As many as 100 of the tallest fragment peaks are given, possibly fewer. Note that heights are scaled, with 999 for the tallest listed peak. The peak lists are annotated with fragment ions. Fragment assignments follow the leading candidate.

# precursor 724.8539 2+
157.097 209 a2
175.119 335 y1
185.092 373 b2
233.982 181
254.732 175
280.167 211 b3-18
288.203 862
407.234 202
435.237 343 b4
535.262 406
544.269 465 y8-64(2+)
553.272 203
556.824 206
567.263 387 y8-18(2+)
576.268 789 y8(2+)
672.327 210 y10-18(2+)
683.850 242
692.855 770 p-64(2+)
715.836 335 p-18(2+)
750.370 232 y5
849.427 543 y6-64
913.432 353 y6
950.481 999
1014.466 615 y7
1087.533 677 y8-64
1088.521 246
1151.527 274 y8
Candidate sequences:
* SPIHTYELWM[Oxidation]R: 99%
PTMs: oxidation on M10; Formula: C66H97N17O18S; Monoisotopic mass: 1447.6918 Da; Precursor error: +1.0 ppm; Bond coverage: 6 of 10; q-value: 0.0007; Precursor neutral mass: 1447.693 Da; Residues whose order the peaks leave open: S1-P2, E7-M10

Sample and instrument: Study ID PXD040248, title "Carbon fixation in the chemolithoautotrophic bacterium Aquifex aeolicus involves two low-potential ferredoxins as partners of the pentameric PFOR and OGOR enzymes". Sample origin: Aquifex aeolicus. Sample details: strain: VF5; material: cells; medium: SME mineral medium with H2/CO2 and thiosulfate; time: late exponential phase; extract: soluble fraction. The proteins had been digested by trypsin. How were the spectra acquired? On Q Exactive, using HCD.